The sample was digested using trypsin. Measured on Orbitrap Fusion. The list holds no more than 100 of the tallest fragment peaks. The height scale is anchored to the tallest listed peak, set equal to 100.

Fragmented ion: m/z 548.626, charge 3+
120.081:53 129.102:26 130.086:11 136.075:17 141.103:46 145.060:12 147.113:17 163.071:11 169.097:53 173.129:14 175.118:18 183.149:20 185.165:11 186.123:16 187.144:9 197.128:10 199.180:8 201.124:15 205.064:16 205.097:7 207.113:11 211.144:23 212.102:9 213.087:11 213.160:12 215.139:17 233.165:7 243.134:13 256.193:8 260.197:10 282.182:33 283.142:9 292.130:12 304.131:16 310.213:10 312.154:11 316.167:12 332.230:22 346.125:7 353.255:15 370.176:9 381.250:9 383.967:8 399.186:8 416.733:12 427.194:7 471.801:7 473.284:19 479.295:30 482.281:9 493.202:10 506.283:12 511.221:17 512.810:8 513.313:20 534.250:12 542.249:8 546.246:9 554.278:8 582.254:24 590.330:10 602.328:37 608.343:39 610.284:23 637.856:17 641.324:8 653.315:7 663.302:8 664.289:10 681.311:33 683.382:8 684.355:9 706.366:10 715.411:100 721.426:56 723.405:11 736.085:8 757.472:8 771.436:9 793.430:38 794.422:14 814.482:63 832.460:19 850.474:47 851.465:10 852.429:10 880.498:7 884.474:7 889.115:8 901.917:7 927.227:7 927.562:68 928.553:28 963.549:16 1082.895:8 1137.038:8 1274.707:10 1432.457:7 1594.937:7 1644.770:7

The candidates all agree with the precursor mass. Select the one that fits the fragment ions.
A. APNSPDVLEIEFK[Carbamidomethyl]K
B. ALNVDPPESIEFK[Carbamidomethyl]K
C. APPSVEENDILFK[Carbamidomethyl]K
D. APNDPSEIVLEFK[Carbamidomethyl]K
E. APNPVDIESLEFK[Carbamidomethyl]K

Choice A (APNSPDVLEIEFK[Carbamidomethyl]K). Ion types: b and y; matched: 15 for A, 5 for B, 4 for C, 8 for D and 7 for E.

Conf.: fairly confident
Peaks accounted for:
721.426	y5+
169.097	b2+
120.081	imm. F
850.474	y6+
141.103	a2+
608.343	y4+
681.311	b7+
479.295	y3+
129.102	y1-H2O+
582.254	b6+
610.284	internal PNSPDV
332.230	y2+
832.460	y6-H2O+
147.113	y1+
637.856	y10++
963.549	y7+
416.733	y6-H2O++
130.086	y1-NH3+
312.154	internal PDV
664.289	b7-NH3+
590.330	y4-H2O+
1274.707	y10+
283.142	b3+
482.281	y7++
370.176	b4+
399.186	internal SPDV
663.302	b7-H2O+